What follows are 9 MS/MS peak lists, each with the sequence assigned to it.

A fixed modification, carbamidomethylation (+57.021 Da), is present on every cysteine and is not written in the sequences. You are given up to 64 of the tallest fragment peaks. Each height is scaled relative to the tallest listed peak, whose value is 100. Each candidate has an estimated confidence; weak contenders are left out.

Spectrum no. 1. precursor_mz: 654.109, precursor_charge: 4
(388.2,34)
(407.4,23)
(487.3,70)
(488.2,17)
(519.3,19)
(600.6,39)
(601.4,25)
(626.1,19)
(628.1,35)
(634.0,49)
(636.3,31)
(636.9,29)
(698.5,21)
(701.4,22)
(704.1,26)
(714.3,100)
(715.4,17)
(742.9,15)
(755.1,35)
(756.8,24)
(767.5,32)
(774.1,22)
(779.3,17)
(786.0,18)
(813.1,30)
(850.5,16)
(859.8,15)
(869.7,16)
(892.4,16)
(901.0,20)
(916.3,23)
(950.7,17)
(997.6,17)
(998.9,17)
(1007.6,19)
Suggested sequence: GGYPILIVTEDIEQEALATLVVNR - 90%
Calculated mass: 2612.4061 Da; Protein: Os02g0102900 protein (Os02g0102900, B9F1P3)
Assigned peaks: 388.2 (y(3)), 487.3 (y(4)), 636.3 (b(12) 2+), 701.4 (y(6)), 714.3 (b(7)), 715.4 (b(7) isotope), 786.0 (y(14) 2+), 850.5 (y(15) 2+), 901.0 (y(16) 2+), 950.7 (y(17) 2+)

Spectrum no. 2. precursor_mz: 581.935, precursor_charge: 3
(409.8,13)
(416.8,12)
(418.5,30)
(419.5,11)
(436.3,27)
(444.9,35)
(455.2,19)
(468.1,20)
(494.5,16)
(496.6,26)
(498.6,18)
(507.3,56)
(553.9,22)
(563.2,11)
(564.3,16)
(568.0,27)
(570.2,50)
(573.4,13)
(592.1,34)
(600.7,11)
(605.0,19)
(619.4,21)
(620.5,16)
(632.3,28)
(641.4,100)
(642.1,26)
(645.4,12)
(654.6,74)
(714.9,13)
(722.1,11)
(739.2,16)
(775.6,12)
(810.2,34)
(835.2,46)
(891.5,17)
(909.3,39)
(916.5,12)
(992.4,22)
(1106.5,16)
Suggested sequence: EDAFFEAVTNLACEK - 99%
Calculated mass: 1742.7822 Da; Protein: Acetyl-CoA carboxylase 2 (ACC2, B9FK36)
Assigned peaks: 418.5 (y(7) 2+), 436.3 (y(3)), 455.2 (b(8) 2+), 468.1 (y(8) 2+), 507.3 (y(4)), 553.9 (b(10)-H2O 2+), 563.2 (b(10) 2+), 568.0 (y(10) 2+), 592.1 (b(5)-H2O), 619.4 (b(11) 2+), 641.4 (y(11) 2+), 654.6 (b(12) 2+), 714.9 (y(12) 2+), 739.2 (b(6)), 810.2 (b(7)), 835.2 (y(7)), 909.3 (b(8))

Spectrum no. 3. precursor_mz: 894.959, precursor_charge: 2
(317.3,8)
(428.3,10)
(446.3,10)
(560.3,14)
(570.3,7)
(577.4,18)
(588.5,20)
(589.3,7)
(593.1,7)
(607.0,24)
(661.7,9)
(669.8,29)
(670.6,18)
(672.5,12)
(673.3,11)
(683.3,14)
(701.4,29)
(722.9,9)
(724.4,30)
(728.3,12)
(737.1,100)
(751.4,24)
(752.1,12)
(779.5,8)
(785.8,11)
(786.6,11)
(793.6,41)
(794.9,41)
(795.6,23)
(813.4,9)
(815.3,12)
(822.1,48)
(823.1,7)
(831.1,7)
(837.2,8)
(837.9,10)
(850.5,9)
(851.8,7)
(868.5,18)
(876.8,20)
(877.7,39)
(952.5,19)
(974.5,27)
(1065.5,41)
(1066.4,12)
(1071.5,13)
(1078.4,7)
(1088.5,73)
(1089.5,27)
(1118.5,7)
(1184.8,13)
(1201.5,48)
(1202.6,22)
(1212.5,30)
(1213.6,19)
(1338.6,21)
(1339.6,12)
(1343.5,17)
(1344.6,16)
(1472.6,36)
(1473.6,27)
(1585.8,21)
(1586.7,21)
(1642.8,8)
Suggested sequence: SLSYHINHLFMELGK - 99%
Calculated mass: 1787.9029 Da; Protein: HECT-type E3 ubiquitin transferase (OsJ_35924, B9GCX0)
Assigned peaks: 317.3 (y(3)), 428.3 (y(4)-H2O), 446.3 (y(4)), 570.3 (b(5)-H2O), 607.0 (b(10) 2+), 669.8 (y(11) 2+), 672.5 (b(11) 2+), 683.3 (b(6)-H2O), 701.4 (b(6)), 724.4 (y(6)), 737.1 (b(12) 2+), 751.4 (y(12) 2+), 793.6 (b(13) 2+), 794.9 (y(13) 2+), 815.3 (b(7)), 822.1 (b(14) 2+), 851.8 (y(14) 2+), 952.5 (b(8)), 974.5 (y(8)), 1065.5 (b(9)), 1066.4 (b(9) isotope), 1071.5 (y(9)-NH3), 1088.5 (y(9)), 1089.5 (y(9) isotope), 1201.5 (y(10)), 1202.6 (y(10) isotope), 1212.5 (b(10)), 1213.6 (b(10) isotope), 1338.6 (y(11)), 1339.6 (y(11) isotope), 1343.5 (b(11)), 1344.6 (b(11) isotope), 1472.6 (b(12)), 1473.6 (b(12) isotope), 1585.8 (b(13)), 1586.7 (b(13) isotope), 1642.8 (b(14))

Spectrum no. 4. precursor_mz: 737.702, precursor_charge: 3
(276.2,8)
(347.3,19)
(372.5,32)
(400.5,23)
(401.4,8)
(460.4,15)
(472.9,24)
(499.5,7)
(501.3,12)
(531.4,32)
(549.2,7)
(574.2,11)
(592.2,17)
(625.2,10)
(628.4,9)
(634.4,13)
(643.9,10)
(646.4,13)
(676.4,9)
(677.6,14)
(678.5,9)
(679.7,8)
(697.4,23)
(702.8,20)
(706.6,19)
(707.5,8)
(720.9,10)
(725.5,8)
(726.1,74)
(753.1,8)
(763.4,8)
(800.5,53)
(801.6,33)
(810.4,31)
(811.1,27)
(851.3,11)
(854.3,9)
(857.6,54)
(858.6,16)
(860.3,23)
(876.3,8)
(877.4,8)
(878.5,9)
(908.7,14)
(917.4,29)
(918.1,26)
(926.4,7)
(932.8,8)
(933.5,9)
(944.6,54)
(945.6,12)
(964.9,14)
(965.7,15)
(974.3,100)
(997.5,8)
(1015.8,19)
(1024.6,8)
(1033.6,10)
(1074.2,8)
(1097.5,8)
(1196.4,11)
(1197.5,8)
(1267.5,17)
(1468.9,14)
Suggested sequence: YTLDVDFKDVASGGPDALATR - 99%
Calculated mass: 2210.0855 Da; Protein: 60S ribosomal protein L27 (Os02g0284600, A3A5L7)
Assigned peaks: 276.2 (y(2)), 347.3 (y(3)), 372.5 (y(7) 2+), 460.4 (y(4)), 472.9 (y(10) 2+), 499.5 (y(11)-H2O 2+), 531.4 (y(5)), 592.2 (b(5)), 628.4 (y(6)-H2O), 634.4 (b(11) 2+), 646.4 (y(6)), 697.4 (b(13)-H2O 2+), 706.6 (b(13) 2+), 725.5 (y(7)-H2O), 726.1 (b(14)-H2O 2+), 753.1 (y(15) 2+), 800.5 (y(8)), 801.6 (y(8) isotope), 810.4 (y(16) 2+), 854.3 (b(7)), 857.6 (y(9)), 858.6 (y(9) isotope), 860.3 (y(17) 2+), 876.3 (b(17) 2+), 917.4 (y(18) 2+), 926.4 (y(10)-H2O), 944.6 (y(10)), 945.6 (y(10) isotope), 974.3 (y(19) 2+), 1015.8 (y(20)-H2O 2+ or y(11)), 1024.6 (y(20) 2+), 1097.5 (b(9)), 1196.4 (b(10)), 1197.5 (b(10) isotope), 1267.5 (b(11)), 1468.9 (b(14))

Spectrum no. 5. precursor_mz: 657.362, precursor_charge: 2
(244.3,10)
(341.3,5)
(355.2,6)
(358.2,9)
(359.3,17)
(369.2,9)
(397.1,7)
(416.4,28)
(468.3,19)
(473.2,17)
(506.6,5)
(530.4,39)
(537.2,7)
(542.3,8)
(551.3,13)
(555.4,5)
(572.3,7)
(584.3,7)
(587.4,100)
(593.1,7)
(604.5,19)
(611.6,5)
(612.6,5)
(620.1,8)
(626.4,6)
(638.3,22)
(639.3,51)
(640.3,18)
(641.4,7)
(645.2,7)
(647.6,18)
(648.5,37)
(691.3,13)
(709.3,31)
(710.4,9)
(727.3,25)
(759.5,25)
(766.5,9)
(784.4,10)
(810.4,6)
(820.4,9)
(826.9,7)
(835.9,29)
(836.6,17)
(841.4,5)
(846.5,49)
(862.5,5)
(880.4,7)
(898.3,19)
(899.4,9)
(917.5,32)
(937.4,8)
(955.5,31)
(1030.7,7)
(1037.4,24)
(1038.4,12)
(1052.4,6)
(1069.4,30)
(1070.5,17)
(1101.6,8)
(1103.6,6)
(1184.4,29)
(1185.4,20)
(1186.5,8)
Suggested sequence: VLALASTAGGGGPSR - 99%
Calculated mass: 1312.7099 Da
Assigned peaks: 244.3 (y(2)-H2O), 341.3 (y(3)-H2O), 359.3 (y(3)), 369.2 (a(4)), 416.4 (y(4)), 468.3 (b(5)), 473.2 (y(5)), 530.4 (y(6)), 537.2 (b(6)-H2O), 551.3 (y(13) 2+), 555.4 (b(6)), 587.4 (y(7)), 648.5 (parent-H2O 2+), 759.5 (y(9)), 766.5 (b(9)-H2O), 784.4 (b(9)), 841.4 (b(10)), 846.5 (y(10)), 880.4 (b(11)-H2O), 917.5 (y(11)), 955.5 (b(12)), 1030.7 (y(12)), 1101.6 (y(13))

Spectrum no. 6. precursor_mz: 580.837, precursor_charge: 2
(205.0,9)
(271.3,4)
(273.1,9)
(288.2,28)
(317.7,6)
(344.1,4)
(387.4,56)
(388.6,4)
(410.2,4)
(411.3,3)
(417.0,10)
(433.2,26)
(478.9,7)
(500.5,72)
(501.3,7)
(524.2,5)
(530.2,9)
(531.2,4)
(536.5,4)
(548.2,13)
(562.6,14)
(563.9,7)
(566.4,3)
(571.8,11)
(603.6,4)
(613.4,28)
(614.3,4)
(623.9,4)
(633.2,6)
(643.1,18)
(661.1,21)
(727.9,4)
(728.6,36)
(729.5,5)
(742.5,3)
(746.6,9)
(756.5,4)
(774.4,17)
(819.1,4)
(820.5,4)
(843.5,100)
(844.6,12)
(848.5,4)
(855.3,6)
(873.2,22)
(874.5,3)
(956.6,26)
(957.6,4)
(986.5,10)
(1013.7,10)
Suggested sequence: FGIDDILVLR - 99%
Calculated mass: 1159.6601 Da
Assigned peaks: 205.0 (b(2)), 271.3 (y(2)-NH3), 288.2 (y(2)), 387.4 (y(3)), 388.6 (y(3) isotope), 433.2 (b(4)), 478.9 (y(8) 2+), 500.5 (y(4)), 501.3 (y(4) isotope), 530.2 (b(5)-H2O), 531.2 (b(5)-H2O isotope), 548.2 (b(5)), 571.8 (parent-H2O 2+), 613.4 (y(5)), 614.3 (y(5) isotope), 728.6 (y(6)), 729.5 (y(6) isotope), 756.5 (b(7)-H2O), 774.4 (b(7)), 843.5 (y(7)), 844.6 (y(7) isotope), 855.3 (b(8)-H2O), 956.6 (y(8)), 957.6 (y(8) isotope), 986.5 (b(9)), 1013.7 (y(9))

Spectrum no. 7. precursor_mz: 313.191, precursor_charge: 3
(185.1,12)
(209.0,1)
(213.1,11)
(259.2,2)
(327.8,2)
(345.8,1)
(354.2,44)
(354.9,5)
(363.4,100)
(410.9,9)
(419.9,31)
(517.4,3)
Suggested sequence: VIAHTQIR - 99%
Calculated mass: 936.5505 Da; Protein: Large ribosomal subunit protein uL3 (RPL3, P35684)
Assigned peaks: 185.1 (a(2)), 213.1 (b(2)), 354.2 (y(6)-H2O 2+), 363.4 (y(6) 2+), 410.9 (y(7)-H2O 2+), 419.9 (y(7) 2+), 517.4 (y(4))

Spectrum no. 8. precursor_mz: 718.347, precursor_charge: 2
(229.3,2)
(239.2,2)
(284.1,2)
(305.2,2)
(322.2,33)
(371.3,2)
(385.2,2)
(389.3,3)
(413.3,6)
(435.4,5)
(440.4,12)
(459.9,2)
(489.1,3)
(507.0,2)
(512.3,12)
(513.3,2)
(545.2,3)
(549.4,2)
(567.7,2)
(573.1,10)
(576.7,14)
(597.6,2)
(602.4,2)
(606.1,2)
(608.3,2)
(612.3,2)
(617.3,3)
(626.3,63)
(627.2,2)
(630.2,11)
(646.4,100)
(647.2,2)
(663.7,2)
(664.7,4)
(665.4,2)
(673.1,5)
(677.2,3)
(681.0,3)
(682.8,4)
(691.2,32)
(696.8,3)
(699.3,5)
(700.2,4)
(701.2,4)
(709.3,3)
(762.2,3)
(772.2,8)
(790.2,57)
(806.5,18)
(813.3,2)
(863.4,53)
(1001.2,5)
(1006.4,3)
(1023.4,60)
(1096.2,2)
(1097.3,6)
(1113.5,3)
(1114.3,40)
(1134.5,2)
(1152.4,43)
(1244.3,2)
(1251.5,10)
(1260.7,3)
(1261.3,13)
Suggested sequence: AIVECGCPNIFR - 99%
Calculated mass: 1434.6748 Da
Assigned peaks: 284.1 (b(3)), 305.2 (y(2)-NH3), 322.2 (y(2)), 413.3 (b(4)), 512.3 (y(8) 2+), 545.2 (a(5)), 573.1 (b(5)), 576.7 (y(9) 2+), 626.3 (y(10) 2+), 630.2 (b(6)), 646.4 (y(5)), 647.2 (y(5) isotope), 682.8 (y(11) 2+), 709.3 (parent-H2O 2+), 762.2 (a(7)), 772.2 (b(7)-H2O), 790.2 (b(7)), 806.5 (y(6)), 863.4 (y(7)), 1001.2 (b(9)), 1006.4 (y(8)-NH3), 1023.4 (y(8)), 1097.3 (b(10)-NH3), 1114.3 (b(10)), 1134.5 (y(9)-H2O), 1152.4 (y(9)), 1244.3 (b(11)-NH3), 1251.5 (y(10)), 1261.3 (b(11))

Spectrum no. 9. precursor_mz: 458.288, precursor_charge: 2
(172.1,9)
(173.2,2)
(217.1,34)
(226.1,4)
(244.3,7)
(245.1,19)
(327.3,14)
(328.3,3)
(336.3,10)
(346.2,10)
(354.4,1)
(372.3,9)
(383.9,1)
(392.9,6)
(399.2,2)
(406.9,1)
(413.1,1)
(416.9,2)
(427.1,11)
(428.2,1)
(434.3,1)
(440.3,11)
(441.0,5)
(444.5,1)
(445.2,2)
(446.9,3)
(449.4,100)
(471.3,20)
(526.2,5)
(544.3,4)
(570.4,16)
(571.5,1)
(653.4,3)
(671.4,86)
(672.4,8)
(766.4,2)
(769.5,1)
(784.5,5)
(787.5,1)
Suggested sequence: MLTVVKPK - 99%
Calculated mass: 914.5623 Da; Protein: COP9 signalosome complex subunit 8 (Os04g0428900, A0A8J8XGD9)
Assigned peaks: 217.1 (a(2)), 226.1 (y(2)-H2O), 244.3 (y(2)), 245.1 (b(2)), 327.3 (y(6)-H2O 2+), 336.3 (y(6) 2+), 346.2 (b(3)), 372.3 (y(3)), 392.9 (y(7) 2+), 449.4 (parent-H2O 2+), 471.3 (y(4)), 526.2 (b(5)-H2O), 544.3 (b(5)), 570.4 (y(5)), 571.5 (y(5) isotope), 653.4 (y(6)-H2O), 671.4 (y(6)), 672.4 (b(6)), 769.5 (b(7)), 784.5 (y(7))

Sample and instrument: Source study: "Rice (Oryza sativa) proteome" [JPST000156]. The sample under study is from Oryza sativa. Shotgun proteogenomics of undifferentiated cultured rice cells to build a proteome database that maps peptides to the rice genome and finds novel gene features. Tryptic digests were analysed unfractionated or after strong cation exchange or isoelectric focusing fractionation. For digestion, trypsin was used. Run on LTQ Orbitrap. Expect fragment mass errors of up to 0.5 m/z.